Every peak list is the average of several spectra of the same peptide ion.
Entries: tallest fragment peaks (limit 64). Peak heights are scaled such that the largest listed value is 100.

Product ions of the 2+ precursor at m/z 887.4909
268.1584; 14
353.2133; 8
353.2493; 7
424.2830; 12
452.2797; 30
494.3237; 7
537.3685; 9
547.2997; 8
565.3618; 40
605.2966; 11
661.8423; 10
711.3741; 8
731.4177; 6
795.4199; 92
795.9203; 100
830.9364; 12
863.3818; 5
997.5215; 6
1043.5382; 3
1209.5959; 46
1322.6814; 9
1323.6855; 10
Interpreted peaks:
268.1584 internal PAV
353.2133 b4
424.2830 a5
452.2797 b5
537.3685 a6
547.2997 y5
565.3618 b6
605.2966 y11^2+
661.8423 y12^2+
711.3741 y13^2+
731.4177 y7
795.4199 y15^2+
795.9203 y15^2+ iso1
830.9364 y16^2+
997.5215 y9
1043.5382 b10
1209.5959 y11
1322.6814 y12
1323.6855 y12 iso1
Top candidate: LAPAVLPDEHALAESIK
Reliability: high
Formula: C80H132N20O25; Monoisotopic mass: 1772.9672 Da; Residues the ladder does not order: P3-A4, P7-D8, E9-H10, A11-L12, A13-K17

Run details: Biological source: Zea mays. For these spectra the fragmentation method was CID.